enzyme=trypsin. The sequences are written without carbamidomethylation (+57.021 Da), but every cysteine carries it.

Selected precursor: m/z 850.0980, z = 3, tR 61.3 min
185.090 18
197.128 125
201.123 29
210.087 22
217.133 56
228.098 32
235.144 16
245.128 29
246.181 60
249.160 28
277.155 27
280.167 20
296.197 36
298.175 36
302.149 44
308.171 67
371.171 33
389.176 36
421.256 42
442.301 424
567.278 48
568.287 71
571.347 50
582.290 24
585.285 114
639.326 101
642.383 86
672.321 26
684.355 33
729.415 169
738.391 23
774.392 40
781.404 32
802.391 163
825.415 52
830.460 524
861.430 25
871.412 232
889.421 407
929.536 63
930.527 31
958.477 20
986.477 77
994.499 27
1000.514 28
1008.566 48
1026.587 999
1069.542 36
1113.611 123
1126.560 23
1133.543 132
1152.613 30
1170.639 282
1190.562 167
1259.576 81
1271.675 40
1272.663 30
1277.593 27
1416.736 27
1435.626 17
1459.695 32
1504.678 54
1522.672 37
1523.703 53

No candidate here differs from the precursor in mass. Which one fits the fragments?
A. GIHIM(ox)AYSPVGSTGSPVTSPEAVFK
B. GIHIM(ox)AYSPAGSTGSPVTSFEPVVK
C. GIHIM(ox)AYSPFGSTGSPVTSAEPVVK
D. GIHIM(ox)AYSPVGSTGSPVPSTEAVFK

It is C, GIHIM(ox)AYSPFGSTGSPVTSAEPVVK. Per candidate, the matched b and y ions number 8 for A, 10 for B, 22 for C and 9 for D.

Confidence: 0.99
Assigned peaks: 1026.59 [y(10)] | 830.46 [y(8)] | 442.30 [y(4)] | 889.42 [b(8)] | 1170.64 [y(12)] | 871.41 [b(8)-H2O] | 729.42 [y(7)] | 1190.56 [b(11)] | 802.39 [b(7)] | 1133.54 [b(10)] | 197.13 [PV internal] | 1113.61 [y(11)] | 585.29 [PVTSAE internal] | 639.33 [b(6)] | 642.38 [y(6)] | 1259.58 [b(12)-H2O] | 986.48 [b(9)] | 568.29 [b(5)] | 308.17 [b(3)] | 929.54 [y(9)] | 246.18 [y(2)] | 217.13 [PF-CO internal] | 1504.68 [b(15)-H2O] | 571.35 [y(5)] | 1008.57 [y(10)-H2O] | 567.28 [b(10)++] | 302.15 [PFG internal] | 421.26 [b(4)] | 1271.68 [y(13)] | 774.39 [a(7)] | 298.18 [PVT internal] | 296.20 [PVV internal] | 1069.54 [b(10)-CH4SO] | 1152.61 [y(12)-H2O] | 245.13 [PF internal] | 201.12 [VT internal] | 1277.59 [b(12)] | 861.43 [a(8)] | 738.39 [b(7)-CH4SO] | 1126.56 [b(11)-CH4SO] | 280.17 [PVT-H2O internal] | 958.48 [a(9)] | 185.09 [SP internal]